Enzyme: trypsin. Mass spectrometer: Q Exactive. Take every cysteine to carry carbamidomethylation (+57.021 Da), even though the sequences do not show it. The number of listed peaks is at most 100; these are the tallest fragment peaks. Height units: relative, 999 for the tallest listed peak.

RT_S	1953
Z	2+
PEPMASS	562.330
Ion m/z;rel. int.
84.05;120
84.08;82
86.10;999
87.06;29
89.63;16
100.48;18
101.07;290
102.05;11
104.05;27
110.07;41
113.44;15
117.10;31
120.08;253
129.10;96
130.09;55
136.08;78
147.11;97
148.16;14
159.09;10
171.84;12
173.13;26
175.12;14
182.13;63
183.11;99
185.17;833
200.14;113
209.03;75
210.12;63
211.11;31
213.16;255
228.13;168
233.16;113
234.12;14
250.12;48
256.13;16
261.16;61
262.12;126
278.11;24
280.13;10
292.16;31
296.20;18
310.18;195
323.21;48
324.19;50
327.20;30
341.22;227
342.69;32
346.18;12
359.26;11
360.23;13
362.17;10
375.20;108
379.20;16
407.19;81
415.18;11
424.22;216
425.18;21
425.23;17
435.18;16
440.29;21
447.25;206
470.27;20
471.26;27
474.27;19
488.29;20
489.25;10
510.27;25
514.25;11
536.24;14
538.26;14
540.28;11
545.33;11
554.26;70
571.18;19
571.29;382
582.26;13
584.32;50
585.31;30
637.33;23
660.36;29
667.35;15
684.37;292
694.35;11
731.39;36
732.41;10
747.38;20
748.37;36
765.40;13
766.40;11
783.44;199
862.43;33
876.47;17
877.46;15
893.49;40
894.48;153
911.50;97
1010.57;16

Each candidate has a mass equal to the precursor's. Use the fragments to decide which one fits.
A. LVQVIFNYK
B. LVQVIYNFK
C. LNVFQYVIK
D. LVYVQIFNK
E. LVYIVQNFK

Option A.

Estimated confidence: high, 99%
Peak annotations:
- 84.05: Imm-Q-17
- 84.08: Imm-K-17
- 86.10: Imm-L/I
- 87.06: Imm-N
- 101.07: Imm-Q
- 120.08: Imm-F
- 129.10: y1-18
- 130.09: y1-17
- 136.08: Imm-Y
- 147.11: y1
- 185.17: a2
- 200.14: VQ-28 internal
- 213.16: b2
- 228.13: VQ internal
- 233.16: IF-28 internal
- 234.12: FN-28 internal
- 250.12: NY-28 internal
- 261.16: IF internal
- 262.12: FN internal
- 278.11: NY internal
- 292.16: y2-18
- 310.18: y2
- 323.21: b3-18
- 324.19: b3-17
- 327.20: VQV internal
- 341.22: b3
- 342.69: y5^2+
- 375.20: IFN internal
- 407.19: y3-17
- 424.22: y3
- 440.29: b4
- 474.27: VIFN internal
- 488.29: QVIF internal
- 538.26: IFNY internal
- 554.26: y4-17
- 571.29: y4
- 667.35: y5-17
- 684.37: y5
- 783.44: y6
- 894.48: y7-17
- 911.50: y7
- 1010.57: y8